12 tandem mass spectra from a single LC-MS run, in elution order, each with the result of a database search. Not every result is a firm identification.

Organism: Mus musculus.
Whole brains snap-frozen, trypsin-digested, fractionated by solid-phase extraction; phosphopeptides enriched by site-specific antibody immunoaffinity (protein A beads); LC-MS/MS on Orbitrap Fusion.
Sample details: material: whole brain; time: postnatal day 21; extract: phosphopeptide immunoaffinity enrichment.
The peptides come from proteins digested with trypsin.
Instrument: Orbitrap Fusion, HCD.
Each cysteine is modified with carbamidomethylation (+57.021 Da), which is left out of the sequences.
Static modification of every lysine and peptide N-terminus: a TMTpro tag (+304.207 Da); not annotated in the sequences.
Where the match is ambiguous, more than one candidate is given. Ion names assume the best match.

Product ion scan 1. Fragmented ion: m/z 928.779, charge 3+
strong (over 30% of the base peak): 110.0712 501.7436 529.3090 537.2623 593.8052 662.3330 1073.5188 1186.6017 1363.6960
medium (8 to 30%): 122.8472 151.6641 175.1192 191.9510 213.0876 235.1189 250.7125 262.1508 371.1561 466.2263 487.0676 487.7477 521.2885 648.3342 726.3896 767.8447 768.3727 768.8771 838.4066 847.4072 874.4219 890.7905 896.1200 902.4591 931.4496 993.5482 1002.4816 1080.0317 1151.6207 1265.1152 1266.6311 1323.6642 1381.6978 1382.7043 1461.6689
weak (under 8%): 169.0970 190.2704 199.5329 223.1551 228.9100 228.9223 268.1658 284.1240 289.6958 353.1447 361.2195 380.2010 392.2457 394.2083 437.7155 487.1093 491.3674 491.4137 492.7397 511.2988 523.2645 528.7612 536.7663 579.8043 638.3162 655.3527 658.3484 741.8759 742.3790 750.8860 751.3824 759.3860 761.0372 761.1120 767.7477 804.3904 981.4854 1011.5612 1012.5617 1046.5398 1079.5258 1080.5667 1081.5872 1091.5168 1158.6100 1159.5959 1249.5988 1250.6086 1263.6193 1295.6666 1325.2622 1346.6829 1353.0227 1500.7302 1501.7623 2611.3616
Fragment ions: y1 +R (175.1192) | y2 +S (262.1508) | y3 +V (361.2195) | y5 +PA (529.3090) | y11 (1091.5168) | y13 +AS (1249.5988) | y15 +PD (1461.6689) | b1 +S (392.2457) | b2 +E (521.2885) | b3 +H (658.3484) | b4^2 +T (380.2010) | b5 +N(deam) (874.4219) | b5^2 (437.7155) | b6 +G (931.4496) | b6^2 (466.2263) | b7 +A (1002.4816) | b7^2 (501.7436) | b8 +A (1073.5188) | b8^2 (537.2623) | b9 +L (1186.6017) | b9^2 (593.8052) | b10 +H (1323.6642) | b10^2 (662.3330) | b12^2 +PD (768.3727) | b14^2 +AS (847.4072) | y5-H2O (511.2988) | y7-H3PO4 (655.3527) | y8-H3PO4 (726.3896) | y11-H3PO4 (993.5482) | y13-H3PO4 (1151.6207) | y15-H3PO4 (1363.6960) | y16-H3PO4^2 (750.8860) | b7-H2O^2 (492.7397) | b14-H2O^2 (838.4066) | b20-H3PO4^2 (1079.5258) | a9 (1158.6100) | a10 (1295.6666) | precursor-H3PO4^3 (896.1200) | PA internal (169.0970) | PD internal (213.0876) | HP internal (235.1189) | PAV internal (268.1658) | PDA internal (284.1240) | PDAS internal (371.1561) | H immonium (110.0712) | y16-H3PO4^2 iso1 (751.3824) | b12^2 iso1 (768.8771) | b20-H3PO4^2 iso1 (1080.0317) | y13 iso1 (1250.6086)
Matches:
- SEHTN(deam)GAALHPDASPAVAGS(ph)PAVSR	good
Theoretical neutral mass: 2783.3200 Da

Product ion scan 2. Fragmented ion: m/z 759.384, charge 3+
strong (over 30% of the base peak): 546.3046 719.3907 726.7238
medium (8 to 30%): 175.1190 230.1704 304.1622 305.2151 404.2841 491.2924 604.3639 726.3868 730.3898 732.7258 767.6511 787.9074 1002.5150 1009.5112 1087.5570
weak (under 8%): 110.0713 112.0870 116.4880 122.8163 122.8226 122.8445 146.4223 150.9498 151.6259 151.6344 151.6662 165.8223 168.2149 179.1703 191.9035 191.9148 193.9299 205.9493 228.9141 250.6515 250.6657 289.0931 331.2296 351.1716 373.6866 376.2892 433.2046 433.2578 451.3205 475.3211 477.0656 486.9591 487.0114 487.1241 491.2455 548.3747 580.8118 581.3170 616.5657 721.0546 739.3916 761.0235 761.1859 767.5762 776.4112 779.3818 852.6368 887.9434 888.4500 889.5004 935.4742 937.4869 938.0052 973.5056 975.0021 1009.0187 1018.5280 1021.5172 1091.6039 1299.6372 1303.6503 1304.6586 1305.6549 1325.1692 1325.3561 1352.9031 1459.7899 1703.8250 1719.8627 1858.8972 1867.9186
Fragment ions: y1 +R (175.1190) | y2 +E (304.1622) | y3 +E (433.2046) | y4^2 +K (433.2578) | y6 +PE (1091.6039) | y6^2 (546.3046) | y10^2 (779.3818) | b1 +V (404.2841) | b2 +A (475.3211) | b3 +E (604.3639) | b4 +N(deam) (719.3907) | b5 +G (776.4112) | b6 +L (889.5004) | y7-H3PO4^2 (580.8118) | y10-H3PO4^2 (730.3898) | y11-H3PO4^2 (787.9074) | y13-H3PO4^2 (887.9434) | b8-H3PO4 (1087.5570) | b12-H3PO4^2 (938.0052) | a1 (376.2892) | precursor-H3PO4^3 (726.7238) | R-NH3 immonium (112.0870) | tag ion (305.2151) | y7-H3PO4^2 iso1 (581.3170) | y13-H3PO4^2 iso1 (888.4500)
Matches:
- VAEN(deam)GLES(ph)PEKEER	good
Theoretical neutral mass: 2275.1230 Da

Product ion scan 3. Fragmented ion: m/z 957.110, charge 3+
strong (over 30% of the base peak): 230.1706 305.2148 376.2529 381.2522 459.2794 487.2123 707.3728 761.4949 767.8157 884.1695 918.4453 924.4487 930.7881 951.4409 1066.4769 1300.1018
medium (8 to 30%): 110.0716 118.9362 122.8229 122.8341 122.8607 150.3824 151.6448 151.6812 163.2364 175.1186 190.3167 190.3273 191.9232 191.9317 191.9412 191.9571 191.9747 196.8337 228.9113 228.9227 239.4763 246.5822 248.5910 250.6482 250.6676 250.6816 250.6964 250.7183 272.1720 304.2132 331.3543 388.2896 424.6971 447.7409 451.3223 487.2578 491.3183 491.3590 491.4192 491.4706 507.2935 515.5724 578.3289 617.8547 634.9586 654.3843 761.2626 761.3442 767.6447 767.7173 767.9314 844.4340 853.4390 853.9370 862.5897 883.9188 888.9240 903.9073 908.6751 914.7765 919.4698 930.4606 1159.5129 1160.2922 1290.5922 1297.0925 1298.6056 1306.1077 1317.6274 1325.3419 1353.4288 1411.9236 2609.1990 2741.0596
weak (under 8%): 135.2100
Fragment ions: y1 +K (451.3223) | y2^2 +R (304.2132) | y4 +PG (761.4949) | y4^2 (381.2522) | b1 +A (376.2529) | b2 +M (507.2935) | b3 +A (578.3289) | b4 +E (707.3728) | b6 +ED (951.4409) | b7 +N(deam) (1066.4769) | y6-H2O^2 (459.2794) | y14-H3PO4^2 (853.4390) | precursor-H3PO4^3 (924.4487) | tag ion (305.2148) | y14-H3PO4^2 iso1 (853.9370)
Matches:
- AMAEEDN(deam)GS(ph)IGEETDSSPGRK	tentative
- AMAEEDNGSIGEETDSS(ph)PGRK with an M+1 precursor	tentative
- AMAEEDNGSIGEETDS(ph)SPGRK with an M+1 precursor	speculative

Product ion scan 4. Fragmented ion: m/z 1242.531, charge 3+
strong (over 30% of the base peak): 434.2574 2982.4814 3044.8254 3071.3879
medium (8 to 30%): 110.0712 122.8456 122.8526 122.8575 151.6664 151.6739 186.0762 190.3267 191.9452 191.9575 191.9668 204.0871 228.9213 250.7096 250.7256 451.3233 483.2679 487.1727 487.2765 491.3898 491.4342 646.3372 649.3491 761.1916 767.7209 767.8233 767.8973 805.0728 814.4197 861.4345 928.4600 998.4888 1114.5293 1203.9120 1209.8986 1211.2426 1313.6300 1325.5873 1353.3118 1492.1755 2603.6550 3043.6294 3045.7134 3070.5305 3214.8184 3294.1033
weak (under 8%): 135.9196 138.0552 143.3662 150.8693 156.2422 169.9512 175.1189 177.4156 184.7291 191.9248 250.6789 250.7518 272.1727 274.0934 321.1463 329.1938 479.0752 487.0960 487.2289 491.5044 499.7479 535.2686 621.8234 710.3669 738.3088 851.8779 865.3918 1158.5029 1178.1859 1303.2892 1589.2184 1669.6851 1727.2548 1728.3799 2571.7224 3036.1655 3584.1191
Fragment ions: y1 +R (175.1189) | y2 +P (272.1727) | y4 +PN (483.2679) | y7 +PSF (814.4197) | y8 +N (928.4600) | y10 +AD (1114.5293) | y12 +AQ (1313.6300) | b1 +E (434.2574) | b3 +PN(deam) (646.3372) | b31-H3PO4^2 (1727.2548) | H immonium (110.0712)
Matches:
- EPN(deam)GS(ph)AHASGSTSEEAEEQEAQADNPSFPNPR	good
Theoretical neutral mass: 3724.5723 Da

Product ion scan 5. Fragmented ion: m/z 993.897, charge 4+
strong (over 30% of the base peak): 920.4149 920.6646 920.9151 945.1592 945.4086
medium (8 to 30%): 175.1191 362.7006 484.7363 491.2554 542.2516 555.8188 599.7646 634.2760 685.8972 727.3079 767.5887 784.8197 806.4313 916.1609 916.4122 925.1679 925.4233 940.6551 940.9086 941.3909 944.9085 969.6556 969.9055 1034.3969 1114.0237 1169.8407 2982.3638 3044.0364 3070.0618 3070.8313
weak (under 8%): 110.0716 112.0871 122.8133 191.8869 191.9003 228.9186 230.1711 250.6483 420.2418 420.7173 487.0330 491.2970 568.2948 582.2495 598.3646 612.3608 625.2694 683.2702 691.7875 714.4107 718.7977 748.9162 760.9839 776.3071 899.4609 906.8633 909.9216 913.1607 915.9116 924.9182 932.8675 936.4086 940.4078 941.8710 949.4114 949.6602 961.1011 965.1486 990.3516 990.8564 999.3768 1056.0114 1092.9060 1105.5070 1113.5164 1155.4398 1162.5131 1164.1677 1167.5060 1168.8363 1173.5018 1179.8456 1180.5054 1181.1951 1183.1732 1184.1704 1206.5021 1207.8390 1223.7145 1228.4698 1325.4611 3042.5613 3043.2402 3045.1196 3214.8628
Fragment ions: y1 +R (175.1191) | y5 (568.2948) | y6^2 +R (362.7006) | y8^2 +ED (484.7363) | y9^2 +D (542.2516) | y10^2 +D (599.7646) | y11^2 +S(ph) (683.2702) | b1 +D (420.2418) | b3^2 +KE (491.2970) | b4^2 +E (555.8188) | b5 +I (1223.7145) | b5^2 (612.3608) | b6^2 +F (685.8972) | b7^2 +G (714.4107) | y10-H2O (1180.5054) | y11-H3PO4^2 (634.2760) | y12-H3PO4^2 (691.7875) | y13-H3PO4^2 (727.3079) | y14-H3PO4^2 (784.8197) | y16-H3PO4^2 (906.8633) | y17-H3PO4^2 (990.3516) | b8-H3PO4^2 (748.9162) | b9-H3PO4^2 (806.4313) | b11-H3PO4^2 (899.4609) | b15-H3PO4^2 (1162.5131) | H immonium (110.0716) | R-NH3 immonium (112.0871) | y17-H3PO4^2 iso1 (990.8564)
Matches:
- DKEEIFGS(ph)DADS(ph)EDDADS(ph)DDEDRGQAHR	firm
Theoretical neutral mass: 3971.5542 Da

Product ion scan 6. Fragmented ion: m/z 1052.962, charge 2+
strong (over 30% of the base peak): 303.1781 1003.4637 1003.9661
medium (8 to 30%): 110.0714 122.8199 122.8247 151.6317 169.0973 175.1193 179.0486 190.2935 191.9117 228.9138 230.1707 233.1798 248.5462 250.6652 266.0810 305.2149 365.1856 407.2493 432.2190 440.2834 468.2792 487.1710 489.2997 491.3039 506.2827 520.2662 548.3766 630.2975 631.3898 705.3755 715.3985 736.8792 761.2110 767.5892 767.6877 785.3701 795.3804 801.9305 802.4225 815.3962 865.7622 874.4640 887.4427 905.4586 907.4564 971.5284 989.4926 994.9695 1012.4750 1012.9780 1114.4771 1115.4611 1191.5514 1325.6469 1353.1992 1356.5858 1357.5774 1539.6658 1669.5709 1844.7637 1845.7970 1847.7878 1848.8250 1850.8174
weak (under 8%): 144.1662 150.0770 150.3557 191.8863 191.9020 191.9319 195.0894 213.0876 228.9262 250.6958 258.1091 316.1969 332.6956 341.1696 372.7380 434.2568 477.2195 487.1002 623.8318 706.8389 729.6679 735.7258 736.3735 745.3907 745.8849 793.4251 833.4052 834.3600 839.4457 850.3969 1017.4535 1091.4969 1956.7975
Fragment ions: y1 +R (175.1193) | y2 +Q (303.1781) | y3 +E (432.2190) | y7 (874.4640) | y8 +D (989.4926) | y10 +SD (1191.5514) | b1 +Y (468.2792) | b4-H3PO4 (815.3962) | b6-H3PO4 (1017.4535) | a1 (440.2834) | precursor-H3PO4^2 (1003.4637) | tag ion (305.2149) | precursor-H3PO4^2 iso1 (1003.9661)
Matches:
- YYS(ph)DSDDELTVEQR with an M+1 precursor	fair
- YYSDS(ph)DDELTVEQR with an M+1 precursor	speculative

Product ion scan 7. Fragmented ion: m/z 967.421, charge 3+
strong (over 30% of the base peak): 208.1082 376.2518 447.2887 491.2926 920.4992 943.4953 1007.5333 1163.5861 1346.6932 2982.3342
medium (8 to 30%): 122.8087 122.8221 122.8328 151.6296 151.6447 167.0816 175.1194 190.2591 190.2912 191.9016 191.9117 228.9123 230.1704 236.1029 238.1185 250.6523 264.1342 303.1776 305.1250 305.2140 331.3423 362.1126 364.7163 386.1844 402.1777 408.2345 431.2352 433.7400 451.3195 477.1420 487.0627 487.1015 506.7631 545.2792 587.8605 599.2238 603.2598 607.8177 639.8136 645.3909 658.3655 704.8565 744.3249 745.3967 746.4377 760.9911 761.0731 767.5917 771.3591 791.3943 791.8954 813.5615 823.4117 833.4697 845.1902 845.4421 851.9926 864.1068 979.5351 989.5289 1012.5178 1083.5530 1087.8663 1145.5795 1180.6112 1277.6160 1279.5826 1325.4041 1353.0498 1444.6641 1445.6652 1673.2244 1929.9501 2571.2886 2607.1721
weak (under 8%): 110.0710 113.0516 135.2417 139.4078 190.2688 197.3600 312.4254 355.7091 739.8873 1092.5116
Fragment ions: y1 +R (175.1194) | y3 +GA (303.1776) | y4 +Q (431.2352) | y5 +N (545.2792) | y6 +L (658.3655) | y7 +S (745.3967) | y9 +PT (943.4953) | b1 +A (376.2518) | b2 +A (447.2887) | b4 +PT (645.3909) | b5 +T (746.4377) | b6 +S (833.4697) | b7 +S (920.4992) | b8 +S (1007.5333) | y10-H3PO4 (1012.5178) | y10-H3PO4^2 (506.7631) | y11-H3PO4 (1083.5530) | y12-H3PO4 (1180.6112) | y14-H3PO4 (1444.6641) | y15-H3PO4^2 (771.3591) | b8-H2O (989.5289) | b10-H3PO4 (1163.5861) | a8 (979.5351) | S(ph)PP internal (362.1126) | tag ion (305.2140) | y14-H3PO4 iso1 (1445.6652)
Matches:
- AAPTTSSSSS(ph)PPS(ph)PAS(ph)PTSLNQGAR	good
- AAPTTSSSS(ph)SPPS(ph)PAS(ph)PTSLNQGAR	speculative
Theoretical neutral mass: 2899.2364 Da

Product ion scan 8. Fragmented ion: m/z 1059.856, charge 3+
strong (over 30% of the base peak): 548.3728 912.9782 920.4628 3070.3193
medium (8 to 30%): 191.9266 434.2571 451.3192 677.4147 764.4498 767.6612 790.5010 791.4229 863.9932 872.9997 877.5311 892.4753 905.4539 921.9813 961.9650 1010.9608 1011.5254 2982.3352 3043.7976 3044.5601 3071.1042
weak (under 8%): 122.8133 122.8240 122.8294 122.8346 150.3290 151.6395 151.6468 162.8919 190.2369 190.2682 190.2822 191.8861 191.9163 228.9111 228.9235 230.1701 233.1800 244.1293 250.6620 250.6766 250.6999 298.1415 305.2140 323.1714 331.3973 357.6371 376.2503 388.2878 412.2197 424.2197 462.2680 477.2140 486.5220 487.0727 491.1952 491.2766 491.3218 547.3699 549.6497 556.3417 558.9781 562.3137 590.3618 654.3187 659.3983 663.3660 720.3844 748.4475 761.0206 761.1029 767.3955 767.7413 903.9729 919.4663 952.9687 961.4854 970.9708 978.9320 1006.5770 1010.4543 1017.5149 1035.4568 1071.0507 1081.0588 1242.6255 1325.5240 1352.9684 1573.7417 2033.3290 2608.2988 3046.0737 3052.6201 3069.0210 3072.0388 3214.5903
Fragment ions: y1 +K (451.3192) | y2 +P (548.3728) | y3 +E (677.4147) | y4 +S (764.4498) | y5 +L (877.5311) | y6 +E (1006.5770) | b1 +E (434.2571) | b2 +G (491.2766) | b3 +A (562.3137) | b4 +T (663.3660) | b5 +G (720.3844) | b6 +A (791.4229) | b7 +E (920.4628) | b8 +P (1017.5149) | b10 +PQ (1242.6255) | y3-H2O (659.3983) | AEP internal (298.1415) | PPQ internal (323.1714) | PPQT internal (424.2197) | tag ion (305.2140)
Matches:
- EGATGAEPPQTETTSES(ph)LELSEPK with an M+1 precursor	tentative
- EGATGAEPPQTETTS(ph)ESLELSEPK with an M+1 precursor	speculative
- EGATGAEPPQTETT(ph)SESLELSEPK with an M+1 precursor	speculative
- EGATGAEPPQTET(ph)TSESLELSEPK with an M+1 precursor	speculative

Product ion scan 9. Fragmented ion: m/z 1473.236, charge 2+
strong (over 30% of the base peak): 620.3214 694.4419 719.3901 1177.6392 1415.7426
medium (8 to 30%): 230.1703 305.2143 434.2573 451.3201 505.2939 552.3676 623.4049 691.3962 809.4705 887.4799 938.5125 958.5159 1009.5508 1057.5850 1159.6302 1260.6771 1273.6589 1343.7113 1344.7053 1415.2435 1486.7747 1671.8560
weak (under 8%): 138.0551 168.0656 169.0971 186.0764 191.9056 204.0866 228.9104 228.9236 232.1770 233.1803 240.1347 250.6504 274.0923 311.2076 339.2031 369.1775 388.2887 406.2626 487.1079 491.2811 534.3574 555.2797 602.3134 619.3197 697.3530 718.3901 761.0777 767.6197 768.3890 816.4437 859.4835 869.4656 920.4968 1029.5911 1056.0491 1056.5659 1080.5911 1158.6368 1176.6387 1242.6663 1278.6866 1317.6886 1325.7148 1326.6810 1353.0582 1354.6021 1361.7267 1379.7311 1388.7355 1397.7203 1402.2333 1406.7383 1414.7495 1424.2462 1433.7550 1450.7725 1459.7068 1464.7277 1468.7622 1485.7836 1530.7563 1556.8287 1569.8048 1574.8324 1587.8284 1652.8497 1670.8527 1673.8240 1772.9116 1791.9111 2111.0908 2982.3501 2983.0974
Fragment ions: y1 +K (451.3201) | y2 +T (552.3676) | y3 +A (623.4049) | y4 +A (694.4419) | y5 +D (809.4705) | y6 +E (938.5125) | y7 +A (1009.5508) | y8 +A (1080.5911) | y9 +P (1177.6392) | y10 +T (1278.6866) | y11 +T(ph) (1459.7068) | b1 +Q(deam) (434.2573) | b2 +A (505.2939) | b3 +D (620.3214) | b4 +V (719.3901) | b5 +P (816.4437) | b6 +A (887.4799) | b7 +A (958.5159) | b8 +V (1057.5850) | b9 +T (1158.6368) | b10 +D (1273.6589) | b11 +A (1344.7053) | b12 +A (1415.7426) | b13 +A (1486.7747) | y2-H2O (534.3574) | y6-H2O (920.4968) | y9-H2O (1159.6302) | y10-H2O (1260.6771) | y11-H3PO4 (1361.7267) | y14-H3PO4 (1574.8324) | b3-H2O (602.3134) | b6-H2O (869.4656) | b11-H2O (1326.6810) | b12-H2O (1397.7203) | b13-H2O (1468.7622) | b14-H3PO4 (1569.8048) | b15-H3PO4 (1670.8527) | a1 (406.2626) | a4 (691.3962) | a6 (859.4835) | a8 (1029.5911) | precursor-H3PO4^2 (1424.2462) | precursor-NH3^2 (1464.7277) | PA internal (169.0971) | PAA internal (240.1347) | VPAA internal (339.2031) | PAAE internal (369.1775) | PAAVTD internal (555.2797) | tag ion (305.2143) | b15-H3PO4 iso1 (1671.8560)
Matches:
- Q(deam)ADVPAAVTDAAAT(ph)TPAAEDAATK	good
Theoretical neutral mass: 2944.4564 Da

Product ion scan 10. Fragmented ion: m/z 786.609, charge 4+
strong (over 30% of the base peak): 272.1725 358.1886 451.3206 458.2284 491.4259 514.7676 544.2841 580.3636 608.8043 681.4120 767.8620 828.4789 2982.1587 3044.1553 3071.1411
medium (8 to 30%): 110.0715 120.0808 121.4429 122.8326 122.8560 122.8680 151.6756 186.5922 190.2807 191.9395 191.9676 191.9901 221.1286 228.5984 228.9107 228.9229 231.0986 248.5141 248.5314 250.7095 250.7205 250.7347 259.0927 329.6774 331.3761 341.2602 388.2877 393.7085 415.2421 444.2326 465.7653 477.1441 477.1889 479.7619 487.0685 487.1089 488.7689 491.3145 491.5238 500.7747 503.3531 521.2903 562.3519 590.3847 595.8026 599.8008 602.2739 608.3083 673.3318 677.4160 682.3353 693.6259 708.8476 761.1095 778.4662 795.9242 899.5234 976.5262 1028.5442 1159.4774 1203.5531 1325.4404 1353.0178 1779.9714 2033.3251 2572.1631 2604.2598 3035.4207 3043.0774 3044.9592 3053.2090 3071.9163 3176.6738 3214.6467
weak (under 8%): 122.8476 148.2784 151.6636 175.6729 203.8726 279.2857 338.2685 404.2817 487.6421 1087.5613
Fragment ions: no assignments
Matches: no peptide assigned

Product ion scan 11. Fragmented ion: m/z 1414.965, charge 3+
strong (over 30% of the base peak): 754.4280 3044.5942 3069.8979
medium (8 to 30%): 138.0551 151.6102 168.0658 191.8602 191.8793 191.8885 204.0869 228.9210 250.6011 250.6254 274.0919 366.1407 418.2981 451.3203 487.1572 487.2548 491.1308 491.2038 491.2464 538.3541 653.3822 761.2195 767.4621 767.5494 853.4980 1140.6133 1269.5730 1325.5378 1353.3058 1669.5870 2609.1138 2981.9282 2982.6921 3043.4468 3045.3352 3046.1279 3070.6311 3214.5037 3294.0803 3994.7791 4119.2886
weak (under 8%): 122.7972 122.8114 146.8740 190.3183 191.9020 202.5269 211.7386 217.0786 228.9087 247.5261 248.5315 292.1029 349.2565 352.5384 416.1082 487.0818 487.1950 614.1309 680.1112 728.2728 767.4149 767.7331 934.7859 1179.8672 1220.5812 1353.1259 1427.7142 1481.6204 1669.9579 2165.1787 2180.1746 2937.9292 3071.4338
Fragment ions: y1 +K (451.3203) | y2 +S (538.3541) | y3 +D (653.3822) | y4 +T (754.4280) | y5 +V (853.4980) | y8 +DTA (1140.6133) | y11 +SAE (1427.7142) | b1 +L (418.2981)
Matches:
- LSQTAS(ph)EDS(ph)DVFGEADAIQNNGTSAEDTAVTDSK with an M+1 precursor	speculative
- LSQT(ph)ASEDS(ph)DVFGEADAIQNNGTSAEDTAVTDSK with an M+1 precursor	speculative
- LS(ph)QTASEDS(ph)DVFGEADAIQNNGTSAEDTAVTDSK with an M+1 precursor	speculative
- LS(ph)QTAS(ph)EDSDVFGEADAIQNNGTSAEDTAVTDSK with an M+1 precursor	speculative

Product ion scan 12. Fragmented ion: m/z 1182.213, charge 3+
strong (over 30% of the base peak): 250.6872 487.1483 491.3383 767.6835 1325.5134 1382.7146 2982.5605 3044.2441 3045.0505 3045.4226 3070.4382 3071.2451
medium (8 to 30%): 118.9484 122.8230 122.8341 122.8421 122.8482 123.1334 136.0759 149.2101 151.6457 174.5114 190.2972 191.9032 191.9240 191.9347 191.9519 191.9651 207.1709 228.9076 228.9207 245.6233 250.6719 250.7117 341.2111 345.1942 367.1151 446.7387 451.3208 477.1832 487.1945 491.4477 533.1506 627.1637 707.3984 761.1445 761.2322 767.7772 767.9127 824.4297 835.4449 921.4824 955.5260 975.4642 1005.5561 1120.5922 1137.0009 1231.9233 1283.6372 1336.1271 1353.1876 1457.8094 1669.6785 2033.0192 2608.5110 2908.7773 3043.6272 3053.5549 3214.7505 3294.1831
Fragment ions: y1 +K (451.3208) | y4 +EED (824.4297) | b4 (707.3984) | b5 +Q (835.4449) | b7 +GL (1005.5561) | b8 +D (1120.5922) | b9 +Y (1283.6372) | b10 +V (1382.7146) | Y immonium (136.0759)
Matches:
- TEATQGLDYVPSAGTIS(ph)PTS(ph)S(ph)LEEDK	speculative
- TEATQGLDYVPS(ph)AGTIS(ph)PTSS(ph)LEEDK	speculative
- TEATQGLDYVPS(ph)AGTIS(ph)PTS(ph)SLEEDK	speculative
- TEATQGLDYVPSAGT(ph)IS(ph)PTSS(ph)LEEDK	speculative